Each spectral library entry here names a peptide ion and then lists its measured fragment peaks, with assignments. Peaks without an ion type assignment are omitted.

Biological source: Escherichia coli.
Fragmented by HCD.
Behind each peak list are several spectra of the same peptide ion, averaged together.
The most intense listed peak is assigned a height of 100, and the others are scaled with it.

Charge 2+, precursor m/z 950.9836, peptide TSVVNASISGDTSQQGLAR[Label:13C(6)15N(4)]
moz 101.07 RelativeIntensity 11 id Imm-Q; moz 161.09 RelativeIntensity 12 id a2; moz 171.08 RelativeIntensity 27 id b2-H2O; moz 171.15 RelativeIntensity 11 id internal-VV-CO; moz 185.13 RelativeIntensity 40 id y1; moz 187.11 RelativeIntensity 8 id internal-SV;
moz 189.09 RelativeIntensity 28 id b2; moz 199.14 RelativeIntensity 8 id internal-VV; moz 214.12 RelativeIntensity 23 id internal-VN; moz 256.16 RelativeIntensity 14 id y2; moz 270.14 RelativeIntensity 88 id b3-H2O; moz 285.15 RelativeIntensity 17 id internal-VNA;
moz 288.15 RelativeIntensity 36 id b3; moz 313.19 RelativeIntensity 8 id internal-VVN; moz 387.22 RelativeIntensity 7 id b4; moz 426.27 RelativeIntensity 18 id y4; moz 484.24 RelativeIntensity 10 id b5-NH3; moz 554.33 RelativeIntensity 12 id y5;
moz 572.30 RelativeIntensity 8 id b6; moz 682.39 RelativeIntensity 8 id y6; moz 769.42 RelativeIntensity 17 id y7; moz 870.46 RelativeIntensity 72 id y8; moz 985.49 RelativeIntensity 11 id y9; moz 1042.51 RelativeIntensity 43 id y10;
moz 1111.53 RelativeIntensity 9 id y11-H2O; moz 1129.54 RelativeIntensity 100 id y11; moz 1242.63 RelativeIntensity 30 id y12; moz 1329.66 RelativeIntensity 45 id y13; moz 1400.70 RelativeIntensity 18 id y14; moz 1514.74 RelativeIntensity 19 id y15
Reliability: firm